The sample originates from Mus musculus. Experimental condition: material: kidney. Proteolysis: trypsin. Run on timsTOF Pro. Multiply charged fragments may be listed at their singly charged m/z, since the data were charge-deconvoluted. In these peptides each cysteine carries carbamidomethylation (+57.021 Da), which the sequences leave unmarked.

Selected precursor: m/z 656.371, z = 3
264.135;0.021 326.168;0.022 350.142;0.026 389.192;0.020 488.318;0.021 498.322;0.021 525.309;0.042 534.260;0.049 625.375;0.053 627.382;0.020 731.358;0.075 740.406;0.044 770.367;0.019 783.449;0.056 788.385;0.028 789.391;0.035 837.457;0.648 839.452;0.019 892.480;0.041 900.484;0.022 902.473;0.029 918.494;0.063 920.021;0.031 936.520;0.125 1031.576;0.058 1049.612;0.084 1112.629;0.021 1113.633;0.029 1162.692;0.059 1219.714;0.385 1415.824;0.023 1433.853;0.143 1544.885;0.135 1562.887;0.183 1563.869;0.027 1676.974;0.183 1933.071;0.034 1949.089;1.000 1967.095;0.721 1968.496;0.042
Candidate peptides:
* QYLEK[hydroxyisobutyryl]GLLVPDHVITR	90%
Modifications: hydroxyisobutyrylation on K5 | Formula: C90H147N23O26 | Theoretical neutral mass: 1966.0888 Da | Matched intensity: 66% | Protein match: Adenylate kinase 4, mitochondrial (Ak4, Q9WUR9) | Location: 56-71 | Protein's organism: Mus musculus
Peak labels:
264.135;0.021[a2] 326.168;0.022[unknown] 350.142;0.026[unknown] 389.192;0.020[unknown] 488.318;0.021[y4] 498.322;0.021[unknown] 525.309;0.042[y9++] 534.260;0.049[b4] 625.375;0.053[y5] 627.382;0.020[unknown] 731.358;0.075[b5-NH3] 740.406;0.044[y6] 770.367;0.019[unknown] 783.449;0.056[unknown] 788.385;0.028[b6-NH3] 789.391;0.035[unknown] 837.457;0.648[y7] 839.452;0.019[unknown] 892.480;0.041[unknown] 900.484;0.022[b7-H2O] 902.473;0.029[unknown] 918.494;0.063[b7] 920.021;0.031[y15++] 936.520;0.125[y8] 1031.576;0.058[b8] 1049.612;0.084[y9] 1112.629;0.021[b9-H2O] 1113.633;0.029[b9-H2O isotope] 1162.692;0.059[y10] 1219.714;0.385[y11] 1415.824;0.023[y12-H2O] 1433.853;0.143[y12] 1544.885;0.135[y13-H2O] 1562.887;0.183[y13] 1563.869;0.027[unknown] 1676.974;0.183[unknown] 1933.071;0.034[unknown] 1949.089;1.000[unknown] 1967.095;0.721[parent] 1968.496;0.042[unknown]